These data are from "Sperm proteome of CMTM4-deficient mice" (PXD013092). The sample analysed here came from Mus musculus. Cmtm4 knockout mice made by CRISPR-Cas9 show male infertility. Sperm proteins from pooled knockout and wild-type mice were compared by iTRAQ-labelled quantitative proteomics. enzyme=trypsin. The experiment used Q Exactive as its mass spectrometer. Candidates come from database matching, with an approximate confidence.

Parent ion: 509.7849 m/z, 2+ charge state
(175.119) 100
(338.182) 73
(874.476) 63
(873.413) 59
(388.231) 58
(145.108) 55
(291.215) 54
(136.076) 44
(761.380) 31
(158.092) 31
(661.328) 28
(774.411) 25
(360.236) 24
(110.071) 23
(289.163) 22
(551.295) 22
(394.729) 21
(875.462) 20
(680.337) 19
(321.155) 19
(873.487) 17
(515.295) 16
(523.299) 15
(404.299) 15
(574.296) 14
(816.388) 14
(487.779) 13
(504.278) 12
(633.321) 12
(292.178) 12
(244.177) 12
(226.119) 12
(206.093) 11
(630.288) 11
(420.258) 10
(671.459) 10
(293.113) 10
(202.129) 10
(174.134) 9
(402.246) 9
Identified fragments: cleaved tag = 145.108 | y1-NH3 = 158.092 | y1 = 175.119 | y4 = 504.278 | b3 = 515.295 | y5 = 633.321 | y6 = 761.380
Leading candidate: [+144.1021]-LQEVTER
Conf.: about even
Competing matches: [+144.1021]-IQEESLR [less likely]; [+144.1021]-LQELESR [less likely]